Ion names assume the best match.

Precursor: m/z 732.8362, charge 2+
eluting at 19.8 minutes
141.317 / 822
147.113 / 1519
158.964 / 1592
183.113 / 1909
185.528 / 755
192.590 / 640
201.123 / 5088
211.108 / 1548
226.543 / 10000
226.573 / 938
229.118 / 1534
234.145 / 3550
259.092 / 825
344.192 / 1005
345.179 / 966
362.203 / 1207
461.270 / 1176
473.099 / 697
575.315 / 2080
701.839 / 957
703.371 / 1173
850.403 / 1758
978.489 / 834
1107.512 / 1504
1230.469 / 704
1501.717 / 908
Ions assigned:
  201.12 a2
  234.15 y2
  575.32 y5
  850.40 y7
  211.11 b2-H2O
  229.12 b2
  147.11 y1
  1107.51 y9
  362.20 y3
  461.27 y4
  703.37 y6
  344.19 y3-H2O
  345.18 y3-NH3
  259.09 int EE
Suggested sequence: EVEEQM[Oxidation]QNVQSK, probability 99%
Mods: oxidation on M6; Chemical formula: C58H97N17O25S; Calculated monoisotopic mass: 1463.6562 Da; Bonds covered: 9 of 11; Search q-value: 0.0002; From protein: Tubulin beta chain (FOMPIDRAFT_1025416, S8DUQ8); Protein positions: 325-336; Measured neutral mass: 1463.658 Da

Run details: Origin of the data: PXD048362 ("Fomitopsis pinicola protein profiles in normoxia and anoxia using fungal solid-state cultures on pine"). In terms of species, the sample is from Fomitopsis pinicola. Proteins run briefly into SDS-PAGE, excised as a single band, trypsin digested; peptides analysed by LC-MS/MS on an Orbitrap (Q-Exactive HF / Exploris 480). The proteins were cleaved with trypsin. Measurements were performed with Orbitrap Exploris 480 as the instrument.